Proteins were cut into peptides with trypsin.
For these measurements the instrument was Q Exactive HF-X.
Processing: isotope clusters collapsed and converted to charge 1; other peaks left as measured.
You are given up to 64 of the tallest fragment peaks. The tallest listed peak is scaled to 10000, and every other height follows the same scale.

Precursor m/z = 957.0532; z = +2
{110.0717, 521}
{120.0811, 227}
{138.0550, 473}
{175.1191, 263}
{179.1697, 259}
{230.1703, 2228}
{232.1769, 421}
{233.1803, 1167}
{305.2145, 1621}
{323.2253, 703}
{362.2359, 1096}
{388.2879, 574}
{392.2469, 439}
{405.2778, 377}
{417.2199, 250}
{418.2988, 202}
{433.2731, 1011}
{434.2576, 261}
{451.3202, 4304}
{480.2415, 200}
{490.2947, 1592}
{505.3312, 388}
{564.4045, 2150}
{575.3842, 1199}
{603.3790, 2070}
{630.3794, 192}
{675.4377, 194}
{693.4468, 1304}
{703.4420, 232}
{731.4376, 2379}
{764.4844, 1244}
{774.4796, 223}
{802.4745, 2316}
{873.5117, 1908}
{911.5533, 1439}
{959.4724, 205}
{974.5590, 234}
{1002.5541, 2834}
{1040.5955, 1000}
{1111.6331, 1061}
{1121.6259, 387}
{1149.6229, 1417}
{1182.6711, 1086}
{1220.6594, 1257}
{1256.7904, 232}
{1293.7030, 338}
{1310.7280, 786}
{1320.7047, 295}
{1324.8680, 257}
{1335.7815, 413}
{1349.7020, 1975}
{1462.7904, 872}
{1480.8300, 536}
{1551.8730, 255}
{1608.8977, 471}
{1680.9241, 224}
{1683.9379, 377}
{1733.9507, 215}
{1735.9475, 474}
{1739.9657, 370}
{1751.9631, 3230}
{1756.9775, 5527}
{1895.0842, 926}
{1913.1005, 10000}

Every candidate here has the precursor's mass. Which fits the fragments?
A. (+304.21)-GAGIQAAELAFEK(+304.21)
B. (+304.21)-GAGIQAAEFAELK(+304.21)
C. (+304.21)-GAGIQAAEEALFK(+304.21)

B fits best.

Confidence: high, 99%
Peak labels: y1 = 451.3202, y2 = 564.4045, y3 = 693.4468, y4 = 764.4844, y5 = 911.5533, y6 = 1040.5955, y7 = 1111.6331, y8 = 1182.6711, y9 = 1310.7280, y11 = 1480.8300, y12 = 1551.8730, b1 = 362.2359, b2 = 433.2731, b3 = 490.2947, b4 = 603.3790, b5 = 731.4376, b6 = 802.4745, b7 = 873.5117, b8 = 1002.5541, b9 = 1149.6229, b10 = 1220.6594, b11 = 1349.7020, b12 = 1462.7904, y3-18 = 675.4377, y9-17 = 1293.7030, a2 = 405.2778, a4 = 575.3842, a5 = 703.4420, a6 = 774.4796, a8 = 974.5590, a9 = 1121.6259, p = 1913.1005, immonium F = 120.0811, tag ion = 305.2145